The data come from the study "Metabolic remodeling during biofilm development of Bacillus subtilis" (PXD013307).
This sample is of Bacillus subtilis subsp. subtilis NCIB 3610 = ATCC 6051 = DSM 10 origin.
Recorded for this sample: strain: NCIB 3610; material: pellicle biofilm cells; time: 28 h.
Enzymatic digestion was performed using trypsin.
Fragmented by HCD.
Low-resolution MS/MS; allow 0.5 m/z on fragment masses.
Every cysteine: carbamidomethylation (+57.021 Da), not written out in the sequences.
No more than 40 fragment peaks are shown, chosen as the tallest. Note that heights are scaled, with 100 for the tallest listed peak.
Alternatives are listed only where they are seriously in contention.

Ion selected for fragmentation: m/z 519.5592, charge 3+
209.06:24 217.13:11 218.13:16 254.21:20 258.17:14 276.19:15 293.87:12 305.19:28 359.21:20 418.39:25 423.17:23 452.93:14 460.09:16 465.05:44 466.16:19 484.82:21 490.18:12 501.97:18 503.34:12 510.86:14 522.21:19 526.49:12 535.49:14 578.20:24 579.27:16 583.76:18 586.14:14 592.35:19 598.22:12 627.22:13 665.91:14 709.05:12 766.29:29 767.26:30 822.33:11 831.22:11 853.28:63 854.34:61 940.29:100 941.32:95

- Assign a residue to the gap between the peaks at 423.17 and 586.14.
  They sit 162.97 apart, and that matches tyrosine (Y) (residue mass 163.06).

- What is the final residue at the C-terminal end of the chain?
  R, that is, arginine.

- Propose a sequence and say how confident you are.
  EPFNTHNMYTM(ox)R
Estimated confidence: high

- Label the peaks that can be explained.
  b2-H2O (209.06) | y4(2+) (293.87) | y2-NH3 (305.19) | y5(2+) (359.21) | y3 (423.17) | y7(2+) (484.82) | y8(2+) (535.49) | y4 (586.14) | y9(2+) (592.35) | y10(2+) (665.91) | b7-H2O (822.33) | y6 (831.22)

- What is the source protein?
  Oligopeptide transport ATP-binding protein AppF (appF, P42065), residues 123 to 134.